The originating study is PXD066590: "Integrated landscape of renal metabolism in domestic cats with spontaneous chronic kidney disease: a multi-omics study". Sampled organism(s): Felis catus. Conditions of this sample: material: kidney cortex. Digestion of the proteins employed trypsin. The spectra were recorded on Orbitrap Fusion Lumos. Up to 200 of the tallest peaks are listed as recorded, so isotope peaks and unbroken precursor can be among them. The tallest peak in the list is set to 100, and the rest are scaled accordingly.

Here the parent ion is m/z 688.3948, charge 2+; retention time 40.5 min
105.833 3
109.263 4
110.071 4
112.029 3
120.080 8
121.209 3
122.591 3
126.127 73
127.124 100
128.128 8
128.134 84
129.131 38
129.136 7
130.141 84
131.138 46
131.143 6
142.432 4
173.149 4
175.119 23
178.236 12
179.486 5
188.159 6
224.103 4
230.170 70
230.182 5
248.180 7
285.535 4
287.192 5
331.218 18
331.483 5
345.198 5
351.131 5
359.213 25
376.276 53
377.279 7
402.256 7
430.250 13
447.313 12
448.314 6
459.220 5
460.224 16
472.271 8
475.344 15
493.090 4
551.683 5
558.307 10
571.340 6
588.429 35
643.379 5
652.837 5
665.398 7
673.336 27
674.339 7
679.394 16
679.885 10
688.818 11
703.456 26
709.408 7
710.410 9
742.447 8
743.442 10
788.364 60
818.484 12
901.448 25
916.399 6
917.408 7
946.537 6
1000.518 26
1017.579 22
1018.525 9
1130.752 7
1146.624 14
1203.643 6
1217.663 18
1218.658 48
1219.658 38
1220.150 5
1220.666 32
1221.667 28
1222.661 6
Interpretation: [TMT6plex]-EAQDDLVK[TMT6plex]
Confidence: secure
Also possible: n/a
Theoretical neutral mass: 1374.7760 Da | Explained intensity: 67% | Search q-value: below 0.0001 | Protein match: FERM domain-containing protein (EZR, A0ABI7YAY9) | Residues: 451-458 | Taxon: Felis catus | Neutral mass: 1374.775 Da
Matched peaks: 376.276 = y1, 475.344 = y2, 588.429 = y3, 703.456 = y4, 818.484 = y5, 946.537 = y6, 1017.579 = y7, 359.213 = b1, 430.250 = b2, 558.307 = b3, 673.336 = b4, 788.364 = b5, 901.448 = b6, 1000.518 = b7, 331.218 = a1, 402.256 = a2, 679.394 = precursor-H2O²⁺, 679.885 = precursor-NH3²⁺, 230.170 = tag ion, 126.127 = reporter, 127.124 = reporter, 128.128 = reporter, 128.134 = reporter, 129.131 = reporter, 129.136 = reporter, 130.141 = reporter, 131.138 = reporter, 131.143 = reporter, 377.279 = y1 isotope, 674.339 = b4 isotope